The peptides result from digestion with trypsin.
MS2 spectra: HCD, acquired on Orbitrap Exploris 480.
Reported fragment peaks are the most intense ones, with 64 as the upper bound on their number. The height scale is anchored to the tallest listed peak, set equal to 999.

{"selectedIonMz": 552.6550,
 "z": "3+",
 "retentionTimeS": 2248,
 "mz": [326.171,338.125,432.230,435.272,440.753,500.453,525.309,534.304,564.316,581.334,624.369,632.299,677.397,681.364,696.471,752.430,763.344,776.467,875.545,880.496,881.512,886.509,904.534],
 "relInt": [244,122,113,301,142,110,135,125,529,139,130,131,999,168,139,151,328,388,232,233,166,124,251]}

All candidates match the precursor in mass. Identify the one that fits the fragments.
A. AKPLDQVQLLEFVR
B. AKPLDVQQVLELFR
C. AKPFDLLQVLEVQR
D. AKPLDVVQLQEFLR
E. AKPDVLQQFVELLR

B, i.e. AKPLDVQQVLELFR. Per candidate, the matched b and y ions number 6 for A, 10 for B, 1 for C, 4 for D and 6 for E.

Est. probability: 0.99
Annotated peaks:
435.272 → y3 +LFR
564.316 → y4 +E
677.397 → y5 +L
776.467 → y6 +V
904.534 → y7 +Q
525.309 → b5
624.369 → b6 +V
752.430 → b7 +Q
880.496 → b8 +Q
440.753 → b8++
886.509 → y7-H2O
432.230 → b8-NH3++
326.171 → PLD internal